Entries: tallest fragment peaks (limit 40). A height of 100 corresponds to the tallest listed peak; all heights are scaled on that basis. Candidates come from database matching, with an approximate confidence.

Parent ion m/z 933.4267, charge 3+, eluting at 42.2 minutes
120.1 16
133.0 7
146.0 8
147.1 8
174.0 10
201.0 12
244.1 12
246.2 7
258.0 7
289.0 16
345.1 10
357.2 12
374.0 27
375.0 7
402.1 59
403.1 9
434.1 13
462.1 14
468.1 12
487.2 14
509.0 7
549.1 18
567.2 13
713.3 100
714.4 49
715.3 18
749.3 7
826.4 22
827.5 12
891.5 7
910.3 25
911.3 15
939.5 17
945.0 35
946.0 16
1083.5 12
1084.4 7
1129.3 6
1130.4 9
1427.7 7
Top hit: [+42.0106]-MDIFSNC[+57.0215]PGFC[+57.0215]PSC[+57.0215]GSILPELQVK [confident]
Monoisotopic mass: 2797.2584 Da; Mass error: -0.0 ppm; Bonds covered: 12 of 23; Protein match: DNA-directed RNA polymerase subunit (Polr1H, Q9VD81); Neutral mass: 2797.258 Da
Explained peaks: 120.1 -> imm. F, 146.0 -> a1, 147.1 -> y1, 174.0 -> b1, 244.1 -> y4^2+, 246.2 -> y2, 289.0 -> b2, 357.2 -> y6^2+ or y3-NH3, 374.0 -> y3 or a3, 402.1 -> b3, 403.1 -> b3 isotope, 487.2 -> y4, 549.1 -> b4, 713.3 -> y6, 826.4 -> y7, 827.5 -> y7 isotope, 910.3 -> b7, 911.3 -> b7 isotope, 939.5 -> y8, 945.0 -> y17^2+, 1427.7 -> y13

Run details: The study's record names Drosophila melanogaster and Homo sapiens. Experimental condition: strain: S2. Enzymatic digestion was performed using trypsin. MS used: Orbitrap Fusion. MS2 resolution: low (0.5 m/z tolerance).